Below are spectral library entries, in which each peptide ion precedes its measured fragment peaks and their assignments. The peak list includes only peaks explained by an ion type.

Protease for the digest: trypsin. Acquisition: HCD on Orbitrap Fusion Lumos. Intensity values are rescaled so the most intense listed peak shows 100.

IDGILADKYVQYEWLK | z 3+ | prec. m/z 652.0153
159.091: 24% (W immonium); 201.123: 45% (a2); 229.117: 65% (b2); 244.128: 42% (int. DK); 260.196: 30% (y2);
286.138: 100% (b3); 371.227: 41% (a4); 399.223: 20% (b4); 446.274: 29% (y3); 721.865: 34% (y11 2+);
738.379: 49% (y5); 778.406: 83% (y12 2+); 863.458: 49% (y14 2+); 863.963: 70% (y14 2+ isotope); 866.433: 24% (y6);
920.974: 58% (y15 2+); 921.473: 78% (y15 2+ isotope); 965.506: 42% (y7); 1128.565: 59% (y8)
Confidence: almost certain

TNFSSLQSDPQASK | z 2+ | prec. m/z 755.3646
129.102: 11% (y1-H2O); 216.097: 83% (b2); 226.118: 9% (int. PQ); 234.144: 12% (y2); 305.181: 16% (y3);
363.165: 22% (b3); 530.292: 100% (y5); 632.300: 5% (b6-H2O); 645.318: 10% (y6); 732.350: 37% (y7);
843.384: 16% (y8-NH3); 860.408: 28% (y8); 973.491: 18% (y9); 1060.523: 22% (y10); 1147.555: 23% (y11);
1294.623: 8% (y12)
Confidence: almost certain